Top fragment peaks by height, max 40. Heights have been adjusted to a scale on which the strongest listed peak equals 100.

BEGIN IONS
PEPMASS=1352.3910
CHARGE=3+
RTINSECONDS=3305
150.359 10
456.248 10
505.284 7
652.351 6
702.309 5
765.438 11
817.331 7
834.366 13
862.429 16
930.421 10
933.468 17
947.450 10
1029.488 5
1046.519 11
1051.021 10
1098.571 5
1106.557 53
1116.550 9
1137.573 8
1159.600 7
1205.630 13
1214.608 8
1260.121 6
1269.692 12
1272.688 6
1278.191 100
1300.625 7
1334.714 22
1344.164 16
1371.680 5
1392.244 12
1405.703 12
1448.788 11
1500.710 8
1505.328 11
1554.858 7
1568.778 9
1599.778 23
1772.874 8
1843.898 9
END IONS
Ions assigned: b6-NH3 (702.309); b7-NH3 (817.331); b7 (834.366); b8-NH3 (930.421); b8 (947.450); b9-NH3 (1029.488); b9 (1046.519); b10 (1159.600); y23-NH3++ (1269.692); b11 (1272.688); y23++ (1278.191); y24++ (1334.714); y25++ (1392.244); y26++ (1448.788); y27++ (1505.328); y28++ (1554.858)
Call: VLNDNYDIVLLDLPPNITEGNLLFSSLNLEEKVVNK
Est. probability: 60%
Runners-up: anything else [40%]
Observed mass: 4054.151 Da
Another precursor seems to contribute: SVSSIMKEAGFYAEVPEDLFNLMK, charge 2, m/z 1353.17; its peaks: y4 (505.284); y5 (652.351); y6 (765.438); b8 (862.429); b9 (933.468); y9 (1106.557); y10 (1205.630); b12 (1300.625); y12 (1405.703); b14 (1500.710); b15 (1599.778); y16 (1843.898)

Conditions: The study covers Nitratidesulfovibrio vulgaris str. Hildenborough and Methanococcus maripaludis S2. Recorded for this sample: treatment: monoculture; material: whole cells; medium: CCMA medium, anaerobic, 37 °C; time: stationary phase. The enzyme used for digestion was trypsin. For these measurements the instrument was Orbitrap Exploris 480 and fragmentation was done by HCD.